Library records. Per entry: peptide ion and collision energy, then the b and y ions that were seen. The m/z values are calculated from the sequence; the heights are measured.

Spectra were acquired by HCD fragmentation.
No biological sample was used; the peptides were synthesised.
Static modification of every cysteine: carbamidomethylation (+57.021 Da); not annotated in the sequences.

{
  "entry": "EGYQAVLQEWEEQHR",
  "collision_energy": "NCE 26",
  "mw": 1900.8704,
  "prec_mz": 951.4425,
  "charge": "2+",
  "mz_array": [175.119,312.178,440.236,478.193,549.230,569.279,648.299,677.331,698.322,712.849,761.383,776.879,858.410,884.401,886.921,889.441,1013.444,1141.502,1254.586,1353.655,1424.692],
  "intensity_array": [1200,1300,1200,900,3501,1700,2500,900,1700,1100,1500,1400,800,3201,800,600,3501,6099,10000,4700,3601],
  "label": ["y1","y2","y3","b4","b5","y4","b6","y10++","y5","y11++","b7","y12++","y13++","y6","y14++","b8","y7","y8","y9","y10","y11"]
}

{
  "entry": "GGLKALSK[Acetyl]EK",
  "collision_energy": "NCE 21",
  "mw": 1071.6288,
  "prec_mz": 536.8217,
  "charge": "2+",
  "mz_array": [147.113,228.134,276.155,356.229,423.258,427.266,446.261,463.769,479.800,508.311,533.293,540.350,627.382,646.377,717.414,797.488,926.531],
  "intensity_array": [2000,500,1100,1500,5098,2600,1000,200,2100,1200,3501,2000,500,4399,10000,1100,2400],
  "label": ["y1","b3","y2","b4","y7++","b5","y3","b9++","y8++","y9++","y4","b6","b7","y5","y6","b8","b9"]
}

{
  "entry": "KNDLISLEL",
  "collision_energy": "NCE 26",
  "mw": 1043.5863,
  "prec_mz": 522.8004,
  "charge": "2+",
  "mz_array": [132.102,261.145,336.190,358.172,374.229,392.732,457.253,461.261,471.256,574.345,584.340,671.372,784.456,913.499],
  "intensity_array": [6909,3196,412,412,515,309,721,1237,1134,309,6597,5361,9897,10000],
  "label": ["y1","y2","b6++","b3","y3","b7++","b8++","y4","b4","y5","b5","b6","b7","b8"]
}

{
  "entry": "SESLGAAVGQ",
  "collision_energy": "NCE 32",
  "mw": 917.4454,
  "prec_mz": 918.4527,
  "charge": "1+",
  "mz_array": [147.076,204.098,217.082,303.166,304.114,374.203,474.219,502.262,545.257,616.294,715.362],
  "intensity_array": [4307,10000,3472,3750,6943,2361,1389,1250,5137,8887,2222],
  "label": ["y1","y2","b2","y3","b3","y4","b5","y6","b6","b7","b8"]
}

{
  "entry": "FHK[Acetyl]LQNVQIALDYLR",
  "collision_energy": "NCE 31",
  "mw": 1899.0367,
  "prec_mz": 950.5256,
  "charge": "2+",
  "mz_array": [175.119,285.135,288.203,451.266,455.240,566.293,568.324,679.377,696.383,750.414,808.462,810.426,863.499,876.991,909.494,991.557,1037.553,1090.625,1150.637,1204.668,1221.674,1332.727,1334.758,1445.811,1449.785,1615.917],
  "intensity_array": [900,9399,300,3301,10000,1200,1899,900,1200,2600,100,900,1899,2500,1200,3101,700,2300,600,4399,300,5698,100,7300,200,5098],
  "label": ["y1","b2","y2","y3","b3","y4","b4","y5","b5","y6","y13++","b6","y7","y14++","b7","y8","b8","y9","b9","y10","b10","y11","b11","y12","b12","y13"]
}

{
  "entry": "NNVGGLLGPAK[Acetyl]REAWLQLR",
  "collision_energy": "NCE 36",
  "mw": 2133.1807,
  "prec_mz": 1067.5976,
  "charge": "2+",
  "mz_array": [175.119,229.093,288.203,328.162,442.204,529.346,555.289,705.404,715.425,733.915,786.462,790.457,915.505,1348.733],
  "intensity_array": [7798,10000,800,2900,800,1100,1000,700,1000,700,3601,600,2900,700],
  "label": ["y1","b2","y2","b3","b5","y4","b6","y11++","y5","y12++","y6","y13++","y7","b13"]
}

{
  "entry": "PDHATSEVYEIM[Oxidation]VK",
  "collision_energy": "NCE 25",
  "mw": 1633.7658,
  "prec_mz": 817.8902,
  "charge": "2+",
  "mz_array": [147.113,246.181,350.146,393.217,421.183,506.301,522.231,711.850,738.305,769.364,798.407,837.374,1026.518,1113.550,1129.480,1214.597,1242.564,1285.634],
  "intensity_array": [1100,900,4199,1300,5000,1700,1700,10000,1100,1300,1801,1400,1500,4600,3201,7202,1600,3301],
  "label": ["y1","y2","b3","y3","b4","y4","b5","y12++","b7","y13++","y6","b8","y8","y9","b10","y10","b11","y11"]
}

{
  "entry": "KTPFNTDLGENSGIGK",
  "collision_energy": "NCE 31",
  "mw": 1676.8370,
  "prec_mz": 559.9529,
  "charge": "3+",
  "mz_array": [147.113,204.134,230.150,294.661,317.218,327.203,345.184,374.240,381.193,402.698,437.735,461.272,474.271,575.315,588.314,689.362,704.357,724.854,761.379,804.389,874.463,917.473,974.494,989.490,1090.537,1103.537],
  "intensity_array": [400,2400,1300,200,500,200,200,1200,200,400,400,1500,700,3000,700,400,1801,300,10000,6899,2300,600,500,900,200,200],
  "label": ["y1","y2","b2","b5++","y3","b3","b6++","y4","y8++","b7++","y9++","y5","b4","y6","b5","b6","y7","y14++","y8","b7","y9","b8","b9","y10","y11","b10"]
}

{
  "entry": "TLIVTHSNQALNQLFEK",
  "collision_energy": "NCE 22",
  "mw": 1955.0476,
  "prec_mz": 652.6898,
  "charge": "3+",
  "mz_array": [147.113,215.139,328.223,389.708,423.224,427.292,446.250,481.769,497.769,533.288,536.308,545.798,589.830,646.852,664.366,710.881,714.865,765.389,767.423,778.409,814.923,866.473,871.465,891.493,905.478,928.007,962.531,994.532,1065.569],
  "intensity_array": [400,7598,1300,300,700,200,500,200,1500,1600,400,100,400,100,300,300,400,1000,200,1600,3301,100,10000,1000,200,200,500,100,400],
  "label": ["y1","b2","b3","y6++","y3","b4","y7++","y8++","b9++","b10++","y4","y9++","b11++","b12++","y5","b13++","y12++","y13++","b14++","y6","y14++","b8","y15++","y7","b16++","y16++","y8","b9","b10"]
}

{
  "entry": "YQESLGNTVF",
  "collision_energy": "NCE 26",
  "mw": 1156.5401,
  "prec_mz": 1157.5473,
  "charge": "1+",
  "mz_array": [166.086,265.155,292.129,366.202,421.172,508.204,537.267,621.288,650.351,678.309,737.383,792.352,866.425,893.400,992.468,994.484],
  "intensity_array": [104,417,6040,312,5312,4583,2084,5835,3020,3855,2917,5312,2291,10000,7603,417],
  "label": ["y1","y2","b2","y3","b3","b4","y5","b5","y6","b6","y7","b7","y8","b8","b9","y9"]
}

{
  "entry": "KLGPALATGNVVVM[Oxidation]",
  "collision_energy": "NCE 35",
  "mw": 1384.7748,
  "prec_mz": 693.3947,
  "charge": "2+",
  "mz_array": [166.053,242.186,265.122,299.208,364.190,462.269,467.298,511.803,580.382,651.419,752.466,809.488,923.531,1022.599,1121.668,1220.736],
  "intensity_array": [10000,200,8501,200,500,600,400,900,1000,1000,400,500,2800,2800,1500,300],
  "label": ["y1","b2","y2","b3","y3","b10++","b5","b11++","b6","b7","b8","b9","b10","b11","b12","b13"]
}

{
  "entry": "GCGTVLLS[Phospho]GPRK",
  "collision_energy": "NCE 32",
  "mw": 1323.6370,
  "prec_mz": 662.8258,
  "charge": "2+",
  "mz_array": [147.113,218.059,275.081,376.129,400.267,457.288,475.197,554.300,588.281,624.286,737.371,850.455,949.523,1107.592],
  "intensity_array": [3999,10000,3201,5000,2400,8501,1899,1899,1600,5000,1400,6299,4099,4099],
  "label": ["y1","b2","b3","b4","y3","y4","b5","y10++","b6","y5","y6","y7","y8","y10"]
}